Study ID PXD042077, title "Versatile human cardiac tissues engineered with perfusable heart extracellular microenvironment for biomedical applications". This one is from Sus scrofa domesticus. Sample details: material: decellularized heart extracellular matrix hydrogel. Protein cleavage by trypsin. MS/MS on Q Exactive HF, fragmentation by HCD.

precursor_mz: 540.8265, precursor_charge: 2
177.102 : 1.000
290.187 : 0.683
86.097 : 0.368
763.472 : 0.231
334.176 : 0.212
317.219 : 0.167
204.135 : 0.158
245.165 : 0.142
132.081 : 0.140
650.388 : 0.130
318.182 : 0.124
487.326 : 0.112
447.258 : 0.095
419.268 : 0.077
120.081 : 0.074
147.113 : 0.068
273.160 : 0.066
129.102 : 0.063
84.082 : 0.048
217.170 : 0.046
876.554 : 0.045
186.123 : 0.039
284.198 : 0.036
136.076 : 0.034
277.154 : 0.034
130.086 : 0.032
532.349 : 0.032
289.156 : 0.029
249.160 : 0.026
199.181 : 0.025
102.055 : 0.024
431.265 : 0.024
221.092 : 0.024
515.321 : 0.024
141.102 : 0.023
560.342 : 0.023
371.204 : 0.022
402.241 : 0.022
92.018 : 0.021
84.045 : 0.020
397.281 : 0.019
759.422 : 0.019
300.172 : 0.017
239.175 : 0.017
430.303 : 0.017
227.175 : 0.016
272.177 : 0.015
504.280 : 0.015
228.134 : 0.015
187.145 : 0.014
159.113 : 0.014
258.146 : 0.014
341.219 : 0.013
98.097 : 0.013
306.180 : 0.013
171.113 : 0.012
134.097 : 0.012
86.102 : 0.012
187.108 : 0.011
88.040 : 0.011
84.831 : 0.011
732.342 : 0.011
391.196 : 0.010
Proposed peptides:
1. [Carbamidomethyl]-FLLYGLLGK - 85%
Calculated monoisotopic mass: 1079.6379 Da | Precursor error: +0.5 ppm | Matched intensity: 81% | Bond coverage: 8 of 8 | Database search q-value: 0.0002 | Order not fixed by the main ion series: none
Annotation: 84.08 immonium K-NH3 | 86.10 immonium L/I | 120.08 immonium F | 129.10 y1-H2O+ | 130.09 y1-NH3+ | 136.08 immonium Y | 147.11 y1+ | 171.11 internal GL | 177.10 a1+ | 186.12 y2-H2O+ | 187.11 y2-NH3+ | 199.18 internal LL-CO | 204.14 y2+ | 221.09 internal YG | 227.18 internal LL | 249.16 internal LY-CO | 277.15 internal LY | 284.20 internal GLL | 290.19 a2+ | 300.17 b2-H2O+ | 317.22 y3+ | 318.18 b2+ | 334.18 internal LYG | 341.22 internal GLLG | 430.30 y4+ | 431.27 b3+ | 447.26 internal LLYG | 487.33 y5+ | 650.39 y6+ | 763.47 y7+ | 876.55 y8+